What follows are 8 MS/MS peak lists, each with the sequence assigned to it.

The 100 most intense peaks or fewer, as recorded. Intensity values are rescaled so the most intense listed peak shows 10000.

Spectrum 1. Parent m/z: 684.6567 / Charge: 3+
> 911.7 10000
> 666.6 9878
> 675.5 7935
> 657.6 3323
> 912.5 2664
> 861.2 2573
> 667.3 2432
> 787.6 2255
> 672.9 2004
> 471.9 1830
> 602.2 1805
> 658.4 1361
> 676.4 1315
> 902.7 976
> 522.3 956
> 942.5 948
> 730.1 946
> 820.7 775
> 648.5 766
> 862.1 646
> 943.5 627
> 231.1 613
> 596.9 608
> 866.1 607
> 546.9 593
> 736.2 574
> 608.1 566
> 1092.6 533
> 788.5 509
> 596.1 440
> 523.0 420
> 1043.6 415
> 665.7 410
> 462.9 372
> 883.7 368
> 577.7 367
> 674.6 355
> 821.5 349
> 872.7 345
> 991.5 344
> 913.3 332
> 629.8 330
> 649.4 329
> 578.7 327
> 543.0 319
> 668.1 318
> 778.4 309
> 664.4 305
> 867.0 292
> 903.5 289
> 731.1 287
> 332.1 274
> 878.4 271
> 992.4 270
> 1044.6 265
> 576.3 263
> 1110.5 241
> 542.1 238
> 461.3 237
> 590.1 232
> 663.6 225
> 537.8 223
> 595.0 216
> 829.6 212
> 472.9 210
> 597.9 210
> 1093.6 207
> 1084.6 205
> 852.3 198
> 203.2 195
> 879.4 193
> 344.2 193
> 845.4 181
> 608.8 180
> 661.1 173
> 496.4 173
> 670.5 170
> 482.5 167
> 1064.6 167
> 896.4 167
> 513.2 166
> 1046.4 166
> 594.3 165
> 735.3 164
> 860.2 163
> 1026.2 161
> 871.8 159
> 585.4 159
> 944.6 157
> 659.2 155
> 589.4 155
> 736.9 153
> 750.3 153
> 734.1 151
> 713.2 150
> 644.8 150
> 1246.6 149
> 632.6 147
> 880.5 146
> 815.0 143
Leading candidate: TETFDSNTITPGTPFMHR
Estimated probability: 0.99
Calculated mass: 2050.9418 Da
Error: +3.1 ppm
Share of listed intensity explained: 33%
Protein: Uncharacterized protein (CHLRE_16g679900v5, A0A2K3CV53)
Organism: Chlamydomonas reinhardtii
Residues the ladder does not order: T1-E2, S6-I9, P11-R18
Marked peaks:
mz,ion
231.1,b2
332.1,b3
461.3,b4-18
471.9,y8(2+)
522.3,y9(2+)
576.3,b5-18
602.2,y16-18(3+)
730.1,y13(2+)
787.6,y14(2+)
861.2,y15(2+)
878.4,b8-18
879.4,b8-18 13C
902.7,y16-18(2+)
911.7,y16(2+)
942.5,y8
943.5,y8 13C
1043.6,y9
1044.6,y9 13C
1110.5,b10

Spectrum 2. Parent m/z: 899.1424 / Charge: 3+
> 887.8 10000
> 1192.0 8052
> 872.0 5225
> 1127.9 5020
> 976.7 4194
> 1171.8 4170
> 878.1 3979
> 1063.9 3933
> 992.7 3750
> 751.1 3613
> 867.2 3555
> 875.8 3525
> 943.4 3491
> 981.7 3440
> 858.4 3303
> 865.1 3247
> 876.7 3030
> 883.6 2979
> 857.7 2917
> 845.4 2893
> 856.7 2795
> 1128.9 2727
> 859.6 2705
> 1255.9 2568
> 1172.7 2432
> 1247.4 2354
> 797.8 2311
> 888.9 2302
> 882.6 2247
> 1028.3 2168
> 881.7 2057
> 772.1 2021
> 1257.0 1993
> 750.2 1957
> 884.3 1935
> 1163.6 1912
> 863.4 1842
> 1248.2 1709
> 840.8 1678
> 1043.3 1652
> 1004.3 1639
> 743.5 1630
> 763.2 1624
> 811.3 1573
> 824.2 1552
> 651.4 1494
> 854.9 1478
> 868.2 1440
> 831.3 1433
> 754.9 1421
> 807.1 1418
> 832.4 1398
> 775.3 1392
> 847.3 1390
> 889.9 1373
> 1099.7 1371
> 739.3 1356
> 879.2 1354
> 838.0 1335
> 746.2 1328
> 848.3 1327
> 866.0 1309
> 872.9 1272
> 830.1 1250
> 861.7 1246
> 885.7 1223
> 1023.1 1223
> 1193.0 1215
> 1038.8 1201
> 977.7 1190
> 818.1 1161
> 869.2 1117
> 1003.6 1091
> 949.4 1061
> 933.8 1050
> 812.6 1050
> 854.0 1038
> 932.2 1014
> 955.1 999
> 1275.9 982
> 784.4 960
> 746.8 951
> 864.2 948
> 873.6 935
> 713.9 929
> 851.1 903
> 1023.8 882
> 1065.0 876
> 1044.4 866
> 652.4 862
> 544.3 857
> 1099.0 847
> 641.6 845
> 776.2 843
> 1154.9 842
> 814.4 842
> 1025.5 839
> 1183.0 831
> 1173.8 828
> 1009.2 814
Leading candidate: GKQGAGAAAVAVGPSSSKPAAGGQTEAGGKK
Estimated probability: 0.99
Calculated mass: 2694.4049 Da
Error: +0.2 ppm
Share of listed intensity explained: 26%
Protein: SAM-dependent MTase RsmB/NOP-type domain-containing protein (CHLRE_06g273413v5, A0A2K3DNJ8)
Organism: Chlamydomonas reinhardtii
Residues the ladder does not order: G1-K2, G4-A5, G6-A7, A11-V12, P14-K18, P19-A20, A21-G22, G23-K31
Marked peaks:
mz,ion
641.6,b8
763.2,b18(2+)
847.3,b20(2+)
875.8,y9
882.6,b11 or b21(2+)
943.4,y21(2+)
981.7,b12
992.7,y22(2+)
1003.6,y11 or b24(2+)
1028.3,y23(2+)
1038.8,b13
1063.9,y24(2+)
1127.9,y26(2+)
1171.8,y13
1172.7,y13 13C
1183.0,b28(2+) or y28-18(2+)
1192.0,y28(2+)
1255.9,y29(2+)

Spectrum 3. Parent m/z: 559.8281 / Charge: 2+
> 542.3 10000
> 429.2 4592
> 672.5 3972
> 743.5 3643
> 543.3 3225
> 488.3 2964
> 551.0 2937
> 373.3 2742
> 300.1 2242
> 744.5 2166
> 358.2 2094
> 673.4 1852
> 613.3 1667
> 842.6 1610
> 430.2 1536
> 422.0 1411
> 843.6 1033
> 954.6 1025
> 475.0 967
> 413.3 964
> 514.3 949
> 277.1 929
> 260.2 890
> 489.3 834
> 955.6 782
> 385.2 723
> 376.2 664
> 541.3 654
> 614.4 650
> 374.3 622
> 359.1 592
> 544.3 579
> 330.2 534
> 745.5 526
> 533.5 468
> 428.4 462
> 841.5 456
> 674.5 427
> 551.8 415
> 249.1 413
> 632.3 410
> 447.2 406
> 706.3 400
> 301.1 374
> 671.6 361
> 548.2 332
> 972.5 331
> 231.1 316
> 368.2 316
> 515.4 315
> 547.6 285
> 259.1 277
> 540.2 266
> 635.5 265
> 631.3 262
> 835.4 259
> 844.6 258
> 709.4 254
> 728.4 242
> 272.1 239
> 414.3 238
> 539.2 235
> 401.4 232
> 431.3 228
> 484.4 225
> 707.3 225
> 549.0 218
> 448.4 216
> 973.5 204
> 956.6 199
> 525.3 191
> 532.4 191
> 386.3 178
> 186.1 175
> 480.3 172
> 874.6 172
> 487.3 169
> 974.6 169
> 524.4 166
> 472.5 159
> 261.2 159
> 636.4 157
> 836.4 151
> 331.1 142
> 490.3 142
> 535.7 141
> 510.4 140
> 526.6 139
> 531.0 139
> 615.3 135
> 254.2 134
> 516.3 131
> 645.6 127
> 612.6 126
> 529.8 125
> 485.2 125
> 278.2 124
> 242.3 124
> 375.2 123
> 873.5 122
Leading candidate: EFVALADLLK
Estimated probability: 0.99
Calculated mass: 1117.6383 Da
Error: +3.0 ppm
Share of listed intensity explained: 74%
Protein: PX domain-containing protein (CHLRE_10g462300v5, A0A2K3DBZ6)
Organism: Chlamydomonas reinhardtii
Residues the ladder does not order: E1-F2, L5-A6
Marked peaks:
mz,ion
249.1,a2
259.1,b2-18
260.2,y2
277.1,b2
358.2,b3-18
359.1,b3-18 13C
373.3,y3
374.3,y3 13C
376.2,b3
422.0,y8(2+)
429.2,b4-18
430.2,b4-18 13C
447.2,b4
488.3,y4
489.3,y4 13C
541.3,y5-18
542.3,b5-18
543.3,b5-18 13C
551.0,precursor-18(2+)
613.3,b6-18
614.4,b6-18 13C
631.3,b6
672.5,y6
673.4,y6 13C
728.4,b7-18
743.5,y7
744.5,y7 13C
841.5,b8-18
842.6,y8
843.6,y8 13C
954.6,b9-18
955.6,b9-18 13C
972.5,b9
973.5,b9 13C

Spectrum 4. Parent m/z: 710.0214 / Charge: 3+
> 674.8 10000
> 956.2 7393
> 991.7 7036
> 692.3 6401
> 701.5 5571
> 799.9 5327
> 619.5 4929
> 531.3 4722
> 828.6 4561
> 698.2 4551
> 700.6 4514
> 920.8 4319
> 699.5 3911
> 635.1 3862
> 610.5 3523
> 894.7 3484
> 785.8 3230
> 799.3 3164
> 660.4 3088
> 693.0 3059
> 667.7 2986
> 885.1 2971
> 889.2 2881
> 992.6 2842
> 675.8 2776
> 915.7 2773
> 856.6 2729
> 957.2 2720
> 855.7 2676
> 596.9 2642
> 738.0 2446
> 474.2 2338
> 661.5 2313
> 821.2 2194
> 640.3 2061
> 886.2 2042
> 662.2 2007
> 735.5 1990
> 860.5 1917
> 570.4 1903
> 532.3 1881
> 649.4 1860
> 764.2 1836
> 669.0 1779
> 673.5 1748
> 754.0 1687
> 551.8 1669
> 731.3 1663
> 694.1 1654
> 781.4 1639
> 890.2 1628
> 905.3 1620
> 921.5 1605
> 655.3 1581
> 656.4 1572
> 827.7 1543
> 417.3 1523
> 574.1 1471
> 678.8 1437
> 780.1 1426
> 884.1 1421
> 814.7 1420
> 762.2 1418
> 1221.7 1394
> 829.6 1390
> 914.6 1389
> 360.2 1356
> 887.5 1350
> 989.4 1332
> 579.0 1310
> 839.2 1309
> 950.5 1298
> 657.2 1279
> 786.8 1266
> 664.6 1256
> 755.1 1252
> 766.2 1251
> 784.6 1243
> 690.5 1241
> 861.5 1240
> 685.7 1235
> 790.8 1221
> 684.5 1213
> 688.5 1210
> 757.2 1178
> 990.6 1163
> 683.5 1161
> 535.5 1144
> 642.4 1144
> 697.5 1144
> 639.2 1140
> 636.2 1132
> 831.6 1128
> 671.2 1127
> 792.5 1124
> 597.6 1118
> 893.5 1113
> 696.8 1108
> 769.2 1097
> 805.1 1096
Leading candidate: KAAAEAAAAEAALEEAEGGGAAAK
Estimated probability: 0.99
Calculated mass: 2127.0444 Da
Error: -0.9 ppm
Share of listed intensity explained: 25%
Protein: MEKHLA domain-containing protein (CHLRE_17g721650v5, A0A2K3CQC0)
Organism: Chlamydomonas reinhardtii
Residues the ladder does not order: K1-A8, A9-A12
Marked peaks:
mz,ion
360.2,y4
417.3,y5
474.2,y6
531.3,y7
532.3,y7 13C
551.8,y12(2+)
570.4,b13(2+)
635.1,b14(2+)
660.4,y8
684.5,b8
731.3,y9
799.3,b17(2+)
856.6,b19(2+)
860.5,y10
861.5,y10 13C
885.1,b20(2+) or y20-18(2+)
920.8,b21(2+)
956.2,b22(2+)
989.4,y11
991.7,b23(2+)

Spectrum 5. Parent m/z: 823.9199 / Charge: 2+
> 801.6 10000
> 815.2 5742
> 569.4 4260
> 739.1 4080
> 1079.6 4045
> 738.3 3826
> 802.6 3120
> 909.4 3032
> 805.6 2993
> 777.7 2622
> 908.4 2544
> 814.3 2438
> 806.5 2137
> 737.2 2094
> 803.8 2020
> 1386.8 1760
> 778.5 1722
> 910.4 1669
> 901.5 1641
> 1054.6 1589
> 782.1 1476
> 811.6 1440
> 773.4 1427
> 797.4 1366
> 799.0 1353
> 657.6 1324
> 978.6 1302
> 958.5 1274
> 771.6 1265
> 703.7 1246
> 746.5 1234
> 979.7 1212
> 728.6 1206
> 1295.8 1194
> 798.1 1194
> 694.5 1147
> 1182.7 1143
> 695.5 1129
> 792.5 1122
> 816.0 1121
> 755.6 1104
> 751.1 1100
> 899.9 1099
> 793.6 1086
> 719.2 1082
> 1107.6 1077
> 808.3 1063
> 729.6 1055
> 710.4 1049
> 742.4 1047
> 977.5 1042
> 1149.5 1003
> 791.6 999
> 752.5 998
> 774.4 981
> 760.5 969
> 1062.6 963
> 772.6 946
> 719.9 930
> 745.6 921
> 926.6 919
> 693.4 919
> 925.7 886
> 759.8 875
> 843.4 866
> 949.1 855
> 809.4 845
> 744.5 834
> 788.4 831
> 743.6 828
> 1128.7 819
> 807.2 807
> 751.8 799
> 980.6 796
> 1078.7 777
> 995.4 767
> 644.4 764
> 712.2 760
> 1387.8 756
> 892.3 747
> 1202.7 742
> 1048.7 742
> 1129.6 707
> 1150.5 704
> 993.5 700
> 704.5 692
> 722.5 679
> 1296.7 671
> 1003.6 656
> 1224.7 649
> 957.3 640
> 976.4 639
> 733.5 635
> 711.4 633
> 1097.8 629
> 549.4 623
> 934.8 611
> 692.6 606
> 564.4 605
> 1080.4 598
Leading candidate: SGSTGENLKEAQAINK
Estimated probability: 0.90
Calculated mass: 1645.8271 Da
Error: -1.1 ppm
Share of listed intensity explained: 12%
Residues the ladder does not order: S1-E6, N7-L8, A11-Q12, A13-I14, N15-K16
Marked peaks:
mz,ion
644.4,y6
746.5,b8
773.4,y7
815.2,precursor-18(2+)
901.5,y8
1003.6,b10
1128.7,y10
1129.6,y10 13C
1202.7,b12
1386.8,b14
1387.8,b14 13C

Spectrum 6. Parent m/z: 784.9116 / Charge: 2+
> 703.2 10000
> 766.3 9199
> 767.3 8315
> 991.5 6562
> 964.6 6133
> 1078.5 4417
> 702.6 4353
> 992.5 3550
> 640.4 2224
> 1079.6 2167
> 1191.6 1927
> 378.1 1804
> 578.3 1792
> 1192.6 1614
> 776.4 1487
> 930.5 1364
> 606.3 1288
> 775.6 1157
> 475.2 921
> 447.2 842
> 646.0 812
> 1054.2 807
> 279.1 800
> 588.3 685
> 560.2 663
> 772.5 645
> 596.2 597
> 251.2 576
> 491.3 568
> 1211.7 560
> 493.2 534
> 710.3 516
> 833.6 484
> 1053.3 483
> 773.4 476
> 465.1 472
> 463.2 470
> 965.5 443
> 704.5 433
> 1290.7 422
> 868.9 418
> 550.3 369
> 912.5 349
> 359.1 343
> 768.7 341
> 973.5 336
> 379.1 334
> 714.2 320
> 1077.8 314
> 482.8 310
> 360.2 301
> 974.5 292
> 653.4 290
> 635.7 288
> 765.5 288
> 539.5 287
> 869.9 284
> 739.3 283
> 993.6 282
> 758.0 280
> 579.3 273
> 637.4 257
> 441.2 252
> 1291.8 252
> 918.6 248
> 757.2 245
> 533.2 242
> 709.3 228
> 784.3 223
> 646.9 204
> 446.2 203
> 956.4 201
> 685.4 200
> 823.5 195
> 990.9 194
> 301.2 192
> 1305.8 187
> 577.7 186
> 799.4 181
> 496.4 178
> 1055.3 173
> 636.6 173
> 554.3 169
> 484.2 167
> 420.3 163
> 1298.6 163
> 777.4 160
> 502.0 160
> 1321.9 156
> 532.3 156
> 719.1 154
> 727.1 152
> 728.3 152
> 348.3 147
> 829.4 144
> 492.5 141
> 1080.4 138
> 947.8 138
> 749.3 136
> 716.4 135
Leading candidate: MFVLSPANIYNATK
Estimated probability: 0.99
Calculated mass: 1567.8069 Da
Error: +1.1 ppm
Share of listed intensity explained: 33%
Protein: 50S ribosomal protein L35 (CHLRE_04g217932v5, A8JEP1)
Organism: Chlamydomonas reinhardtii
Residues the ladder does not order: M1-F2, P6-N8, Y10-K14
Marked peaks:
mz,ion
251.2,a2
279.1,b2
378.1,b3
379.1,b3 13C
463.2,a4
491.3,b4
492.5,b4 13C
550.3,a5
560.2,b5-18
578.3,b5
596.2,y5
646.0,y12(2+)
709.3,y6
775.6,precursor-18(2+)
956.4,b9-17
991.5,y9
992.5,y9 13C
1078.5,y10
1079.6,y10 13C
1191.6,y11
1192.6,y11 13C
1290.7,y12
1291.8,y12 13C

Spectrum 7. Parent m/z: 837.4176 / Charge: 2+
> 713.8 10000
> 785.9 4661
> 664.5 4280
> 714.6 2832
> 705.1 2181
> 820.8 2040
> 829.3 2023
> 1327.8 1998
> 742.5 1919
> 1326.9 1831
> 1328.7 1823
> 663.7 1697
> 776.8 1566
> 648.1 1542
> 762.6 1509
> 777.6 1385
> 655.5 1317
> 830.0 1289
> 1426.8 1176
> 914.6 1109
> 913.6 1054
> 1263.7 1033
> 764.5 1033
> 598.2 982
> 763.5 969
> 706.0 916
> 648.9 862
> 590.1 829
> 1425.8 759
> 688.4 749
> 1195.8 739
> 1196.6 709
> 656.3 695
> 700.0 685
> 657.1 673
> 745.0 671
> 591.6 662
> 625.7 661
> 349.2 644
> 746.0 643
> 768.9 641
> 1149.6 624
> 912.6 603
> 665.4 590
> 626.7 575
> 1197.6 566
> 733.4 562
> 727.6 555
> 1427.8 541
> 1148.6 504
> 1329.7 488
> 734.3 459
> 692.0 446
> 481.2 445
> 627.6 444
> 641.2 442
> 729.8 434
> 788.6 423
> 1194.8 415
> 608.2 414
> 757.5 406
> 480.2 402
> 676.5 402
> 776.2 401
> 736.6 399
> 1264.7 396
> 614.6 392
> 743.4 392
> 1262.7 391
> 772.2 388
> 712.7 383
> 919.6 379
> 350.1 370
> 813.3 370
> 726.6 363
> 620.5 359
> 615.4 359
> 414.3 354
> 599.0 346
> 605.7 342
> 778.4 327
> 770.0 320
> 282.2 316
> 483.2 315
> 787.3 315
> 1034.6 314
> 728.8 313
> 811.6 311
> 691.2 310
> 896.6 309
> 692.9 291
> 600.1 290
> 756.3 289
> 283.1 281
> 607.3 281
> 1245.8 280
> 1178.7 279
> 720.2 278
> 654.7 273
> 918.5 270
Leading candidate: VSLINNDRPNAMVGSS
Estimated probability: 0.90
Calculated mass: 1672.8203 Da
Error: +0.2 ppm
Share of listed intensity explained: 10%
Protein: amidophosphoribosyltransferase (CHLRE_05g234638v5, A0A2K3DSL4)
Organism: Chlamydomonas reinhardtii
Residues the ladder does not order: V1-D7, P9-A11, V13-S16
Marked peaks:
mz,ion
282.2,b3-18
349.2,y4
480.2,y5
663.7,b12(2+)
756.3,b7
762.6,y8
763.5,y8 13C
829.3,precursor-17(2+)
912.6,b8
918.5,y9

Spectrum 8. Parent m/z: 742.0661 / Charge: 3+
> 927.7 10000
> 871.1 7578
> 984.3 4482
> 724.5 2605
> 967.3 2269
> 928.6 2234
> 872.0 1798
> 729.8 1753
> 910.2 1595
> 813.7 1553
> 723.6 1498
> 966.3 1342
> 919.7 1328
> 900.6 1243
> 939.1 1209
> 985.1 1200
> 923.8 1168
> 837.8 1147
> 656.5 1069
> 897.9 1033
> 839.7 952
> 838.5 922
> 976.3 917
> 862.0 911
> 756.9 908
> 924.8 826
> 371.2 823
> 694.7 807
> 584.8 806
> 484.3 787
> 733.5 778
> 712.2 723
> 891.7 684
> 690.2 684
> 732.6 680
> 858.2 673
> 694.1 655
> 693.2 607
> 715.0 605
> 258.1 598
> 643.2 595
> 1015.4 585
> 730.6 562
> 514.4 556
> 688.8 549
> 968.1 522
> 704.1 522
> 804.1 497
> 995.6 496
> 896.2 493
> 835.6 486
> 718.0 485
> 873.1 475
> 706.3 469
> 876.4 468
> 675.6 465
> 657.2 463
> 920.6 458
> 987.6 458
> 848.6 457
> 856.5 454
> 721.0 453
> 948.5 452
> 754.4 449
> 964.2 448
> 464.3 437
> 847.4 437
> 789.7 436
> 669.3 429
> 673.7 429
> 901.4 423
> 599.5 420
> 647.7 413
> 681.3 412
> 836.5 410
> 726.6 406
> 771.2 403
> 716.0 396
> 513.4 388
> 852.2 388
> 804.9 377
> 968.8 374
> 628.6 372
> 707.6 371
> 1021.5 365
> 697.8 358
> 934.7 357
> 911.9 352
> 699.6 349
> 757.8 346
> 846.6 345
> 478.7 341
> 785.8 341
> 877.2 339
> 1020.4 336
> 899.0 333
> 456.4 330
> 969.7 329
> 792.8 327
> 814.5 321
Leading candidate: SGLLLDLQEEVAGKEEPQLR
Estimated probability: 0.99
Calculated mass: 2223.1747 Da
Error: +0.8 ppm
Share of listed intensity explained: 33%
Protein: Dynamin-related GTPase (CHLRE_05g245950v5, A0A2K3DS62)
Organism: Chlamydomonas reinhardtii
Residues the ladder does not order: S1-L3, Q8-E16, P17-R20
Marked peaks:
mz,ion
258.1,b3
371.2,b4
484.3,b5
513.4,y4
656.5,y17(3+)
756.9,y13(2+)
813.7,y14(2+)
862.0,y15-18(2+)
871.1,y15(2+)
927.7,y16(2+)
984.3,y17(2+)

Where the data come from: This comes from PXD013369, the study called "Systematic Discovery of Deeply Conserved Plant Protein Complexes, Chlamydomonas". Organism: Chlamydomonas reinhardtii. Protein cleavage by trypsin. Fragment m/z values are accurate only to about 0.5.